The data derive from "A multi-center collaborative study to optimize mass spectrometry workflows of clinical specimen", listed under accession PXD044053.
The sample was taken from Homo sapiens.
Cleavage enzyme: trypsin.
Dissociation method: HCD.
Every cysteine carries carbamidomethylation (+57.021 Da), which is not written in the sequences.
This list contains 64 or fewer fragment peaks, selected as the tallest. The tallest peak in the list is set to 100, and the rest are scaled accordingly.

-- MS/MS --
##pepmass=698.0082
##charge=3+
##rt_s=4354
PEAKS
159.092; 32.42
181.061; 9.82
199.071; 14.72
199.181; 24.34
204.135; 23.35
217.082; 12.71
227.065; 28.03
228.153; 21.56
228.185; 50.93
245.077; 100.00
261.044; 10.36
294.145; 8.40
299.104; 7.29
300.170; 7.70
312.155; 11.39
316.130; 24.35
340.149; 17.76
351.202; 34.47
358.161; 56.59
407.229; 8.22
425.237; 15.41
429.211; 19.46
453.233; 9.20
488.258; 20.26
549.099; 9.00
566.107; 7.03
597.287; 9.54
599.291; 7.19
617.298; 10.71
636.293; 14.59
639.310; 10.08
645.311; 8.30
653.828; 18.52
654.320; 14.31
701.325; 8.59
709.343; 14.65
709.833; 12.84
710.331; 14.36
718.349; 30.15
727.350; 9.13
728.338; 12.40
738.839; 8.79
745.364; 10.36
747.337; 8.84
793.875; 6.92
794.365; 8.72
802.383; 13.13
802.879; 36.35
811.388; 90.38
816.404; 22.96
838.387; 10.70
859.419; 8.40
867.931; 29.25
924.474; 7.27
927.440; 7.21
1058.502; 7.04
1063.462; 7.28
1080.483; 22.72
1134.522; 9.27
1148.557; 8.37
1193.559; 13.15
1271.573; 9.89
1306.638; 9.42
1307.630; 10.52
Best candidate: no peptide assigned
Measured neutral mass: 2091.003 Da